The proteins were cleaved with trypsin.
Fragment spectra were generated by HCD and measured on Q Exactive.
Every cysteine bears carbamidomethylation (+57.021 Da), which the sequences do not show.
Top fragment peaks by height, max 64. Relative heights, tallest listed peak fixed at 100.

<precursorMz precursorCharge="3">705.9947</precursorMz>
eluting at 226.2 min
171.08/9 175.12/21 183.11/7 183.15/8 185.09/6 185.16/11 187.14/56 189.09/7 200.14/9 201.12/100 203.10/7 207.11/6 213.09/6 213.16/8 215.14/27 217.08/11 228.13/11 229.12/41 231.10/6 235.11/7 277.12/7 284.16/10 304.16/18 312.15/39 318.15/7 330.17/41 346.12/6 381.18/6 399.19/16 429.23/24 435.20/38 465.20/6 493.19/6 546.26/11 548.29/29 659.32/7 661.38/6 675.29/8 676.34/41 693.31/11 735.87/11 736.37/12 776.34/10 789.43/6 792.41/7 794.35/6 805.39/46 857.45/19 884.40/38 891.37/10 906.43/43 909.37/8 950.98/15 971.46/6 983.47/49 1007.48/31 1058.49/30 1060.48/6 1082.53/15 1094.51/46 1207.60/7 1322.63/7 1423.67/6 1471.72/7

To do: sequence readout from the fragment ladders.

Precursor (3+) at m/z 705.9947: neutral mass 2114.962 Da.

The y series goes from the C-terminus, and its starting value is water plus a proton (19.018):
y1 175.12: +156.10 = R
y2 304.16: +129.04 = E
y3 435.20: +131.04 = M
y4 548.29: +113.09 = L/I
y5 676.34: +128.05 = Q
y6 805.39: +129.05 = E
y7 906.43: +101.04 = T
y8 1007.48: +101.05 = T
y9 1094.51: +87.03 = S
y10 1207.60: +113.09 = L/I
y11 1322.63: +115.03 = D
y12 1423.67: +101.04 = T
Taking the last y ion from MH+ leaves 692.30 = a gap of unknown composition

Series: b; read from: N-terminus; start: a proton (1.007):
b2 229.12: +228.11 = a gap that may be D + L/I, or E + V, or M + P (this step gives no order)
b3 330.17: +101.05 = T
b 693.31: +363.14 = a gap of unknown composition
b 794.35: +101.04 = T

These steps get as far as [228.11]T[363.14]TDLSTTEQLMER, leaving the gaps open. L = Leu or Ile.

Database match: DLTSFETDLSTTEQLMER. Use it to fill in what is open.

The gap of 228.11 is DL, calculated 228.111.
The gap of 363.14 is SFE, calculated 363.143.
The whole peptide comes to 2114.968 Da, against 2114.962 measured.

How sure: 99%
Marked peaks:
y1: 175.12
y2: 304.16
y3: 435.20
y4: 548.29
y5: 676.34
y6: 805.39
y7: 906.43
y8: 1007.48
y9: 1094.51
y10: 1207.60
y11: 1322.63
y12: 1423.67
b2: 229.12
b3: 330.17
b6: 693.31
b7: 794.35
y5-NH3: 659.32
b3-H2O: 312.15
b4-H2O: 399.19
b5-H2O: 546.26
b7-H2O: 776.34
b8-H2O: 891.37
a2: 201.12
precursor++: 1058.49
internal TS-H2O: 171.08
internal TT-H2O: 185.09
internal LT-CO: 187.14
internal TS: 189.09
internal TT: 203.10
internal SF-CO: 207.11
internal ET-H2O: 213.09
internal LT: 215.14
internal ET: 231.10
internal SF: 235.11
internal FE: 277.12
internal ETD: 346.12
internal TSFE: 465.20
internal FETD: 493.19
Apparently also in the isolation window: DTLVVGDDTFTTK [z=2] - b2 217.08, b4 429.23, y8 884.40, y9 983.47, y10 1082.53